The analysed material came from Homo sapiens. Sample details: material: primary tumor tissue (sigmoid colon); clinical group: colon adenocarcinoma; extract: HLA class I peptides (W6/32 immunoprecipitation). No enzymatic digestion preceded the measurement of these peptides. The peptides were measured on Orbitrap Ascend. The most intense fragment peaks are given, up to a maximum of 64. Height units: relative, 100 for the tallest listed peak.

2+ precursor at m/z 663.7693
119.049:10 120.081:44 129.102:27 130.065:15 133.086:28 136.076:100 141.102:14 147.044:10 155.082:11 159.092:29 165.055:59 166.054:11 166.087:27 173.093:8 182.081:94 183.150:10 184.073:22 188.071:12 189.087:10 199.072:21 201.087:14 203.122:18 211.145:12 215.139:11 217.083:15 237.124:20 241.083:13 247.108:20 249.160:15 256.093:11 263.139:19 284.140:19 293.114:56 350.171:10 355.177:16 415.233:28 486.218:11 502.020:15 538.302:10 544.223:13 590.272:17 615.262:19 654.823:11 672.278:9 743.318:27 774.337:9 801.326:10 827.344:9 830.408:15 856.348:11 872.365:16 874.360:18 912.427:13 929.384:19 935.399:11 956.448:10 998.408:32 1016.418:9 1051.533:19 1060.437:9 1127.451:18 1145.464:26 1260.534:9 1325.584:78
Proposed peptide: APWMEQEGSEY (0.98)
Modified residues: none
Elemental formula: C58H79N13O21S
Theoretical neutral mass: 1325.5234 Da
Share of listed intensity explained: 39%
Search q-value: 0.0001
Protein match: HLA class I histocompatibility antigen, alpha chain E (HLA-E, P13747)
Species: Homo sapiens
Observed mass: 1325.524 Da
Order not fixed by the main ion series: A1-W3
Peak assignments:
182.081,y(1)
355.177,b(3)
486.218,b(4)
615.262,b(5)
743.318,b(6)
872.365,b(7)
929.384,b(8)
1016.418,b(9)
1145.464,b(10)
293.114,y(2)-H2O
998.408,b(9)-H2O
1127.451,b(10)-H2O
141.102,a(2)
544.223,internal PWME
672.278,internal PWMEQ
801.326,internal PWMEQE
136.076,imm Y
159.092,imm W